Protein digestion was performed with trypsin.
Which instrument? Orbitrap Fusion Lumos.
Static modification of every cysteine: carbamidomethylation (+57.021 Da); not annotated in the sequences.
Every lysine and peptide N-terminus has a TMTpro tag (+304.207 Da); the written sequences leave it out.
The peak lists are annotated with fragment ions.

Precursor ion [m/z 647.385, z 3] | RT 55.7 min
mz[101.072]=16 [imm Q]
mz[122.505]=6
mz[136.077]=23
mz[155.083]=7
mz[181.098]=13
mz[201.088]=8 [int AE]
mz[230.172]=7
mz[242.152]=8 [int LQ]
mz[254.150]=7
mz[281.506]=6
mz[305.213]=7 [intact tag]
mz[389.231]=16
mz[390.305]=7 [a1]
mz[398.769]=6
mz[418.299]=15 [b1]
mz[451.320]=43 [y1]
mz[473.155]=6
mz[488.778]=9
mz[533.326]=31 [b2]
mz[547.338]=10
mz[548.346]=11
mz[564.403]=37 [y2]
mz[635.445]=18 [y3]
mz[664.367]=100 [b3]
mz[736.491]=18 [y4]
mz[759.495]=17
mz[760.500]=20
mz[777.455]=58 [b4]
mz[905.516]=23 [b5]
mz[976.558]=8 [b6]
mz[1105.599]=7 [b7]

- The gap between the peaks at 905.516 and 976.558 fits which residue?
  They sit 71.042 apart, and that matches alanine (A) (residue mass 71.037).

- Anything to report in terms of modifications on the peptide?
  No.

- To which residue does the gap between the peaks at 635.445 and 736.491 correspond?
  The gap comes to 101.046. The residue that fits is threonine (T), residue mass 101.048.

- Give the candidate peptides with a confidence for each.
  1. IDMLQAEVTALK	99%